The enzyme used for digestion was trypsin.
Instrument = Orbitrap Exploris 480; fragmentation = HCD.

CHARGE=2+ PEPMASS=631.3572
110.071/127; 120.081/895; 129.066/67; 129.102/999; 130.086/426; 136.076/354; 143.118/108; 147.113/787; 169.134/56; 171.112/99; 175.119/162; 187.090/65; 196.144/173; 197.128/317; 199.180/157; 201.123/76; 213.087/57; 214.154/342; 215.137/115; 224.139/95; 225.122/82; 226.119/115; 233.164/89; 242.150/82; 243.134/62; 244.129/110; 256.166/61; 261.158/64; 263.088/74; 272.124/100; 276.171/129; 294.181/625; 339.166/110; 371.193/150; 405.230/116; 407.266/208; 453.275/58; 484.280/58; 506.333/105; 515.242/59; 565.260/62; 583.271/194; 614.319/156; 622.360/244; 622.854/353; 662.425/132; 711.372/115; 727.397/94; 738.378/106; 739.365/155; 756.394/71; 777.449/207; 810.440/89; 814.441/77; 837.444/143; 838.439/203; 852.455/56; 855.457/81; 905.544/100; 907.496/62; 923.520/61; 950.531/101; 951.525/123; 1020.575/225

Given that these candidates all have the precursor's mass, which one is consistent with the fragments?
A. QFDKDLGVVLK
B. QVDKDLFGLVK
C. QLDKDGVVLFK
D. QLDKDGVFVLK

Answer C: QLDKDGVVLFK.

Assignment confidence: 0.99
Fragment annotation: imm. F 120.081; y1-H2O 129.102; y1-NH3 130.086; y1 147.113; a2 214.154; b2-H2O 224.139; b2-NH3 225.122; LF-CO internal 233.164; b2 242.150; DK internal 244.129; GVV internal 256.166; LF internal 261.158; DGV internal 272.124; y2-H2O 276.171; y2 294.181; b3-H2O 339.166; DGVV internal 371.193; y3 407.266; y8²⁺ 453.275; y4 506.333; b5-NH3 583.271; precursor-H2O²⁺ 622.360; precursor-NH3²⁺ 622.854; y6 662.425; b7-H2O 738.378; b7-NH3 739.365; b7 756.394; y7 777.449; b8-H2O 837.444; b8 855.457; y8 905.544; b9-H2O 950.531; y9 1020.575